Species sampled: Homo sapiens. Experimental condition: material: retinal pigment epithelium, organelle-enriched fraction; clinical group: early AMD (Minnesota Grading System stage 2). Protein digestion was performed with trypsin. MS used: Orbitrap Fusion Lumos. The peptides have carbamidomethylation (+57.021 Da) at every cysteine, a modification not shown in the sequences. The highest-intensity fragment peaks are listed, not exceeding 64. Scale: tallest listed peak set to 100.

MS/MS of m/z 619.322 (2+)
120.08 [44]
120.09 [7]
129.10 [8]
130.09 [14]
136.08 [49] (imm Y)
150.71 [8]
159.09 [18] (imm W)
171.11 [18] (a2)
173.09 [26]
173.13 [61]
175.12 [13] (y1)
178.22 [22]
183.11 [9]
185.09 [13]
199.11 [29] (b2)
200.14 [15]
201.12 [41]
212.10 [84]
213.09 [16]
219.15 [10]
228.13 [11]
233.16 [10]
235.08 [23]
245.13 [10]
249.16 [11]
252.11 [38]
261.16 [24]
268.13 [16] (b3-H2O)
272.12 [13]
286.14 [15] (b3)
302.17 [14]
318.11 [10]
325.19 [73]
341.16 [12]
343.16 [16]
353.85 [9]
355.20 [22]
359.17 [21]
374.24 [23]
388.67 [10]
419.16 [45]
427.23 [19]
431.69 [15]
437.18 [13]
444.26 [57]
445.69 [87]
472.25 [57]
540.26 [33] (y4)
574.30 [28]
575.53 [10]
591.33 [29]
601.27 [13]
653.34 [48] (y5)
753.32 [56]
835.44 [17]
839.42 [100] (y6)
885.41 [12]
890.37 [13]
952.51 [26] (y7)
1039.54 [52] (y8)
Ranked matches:
* TPSIWLAMYR [99%]
Mods: none
Chemical formula: C58H88N14O14S
Intensity explained: 26%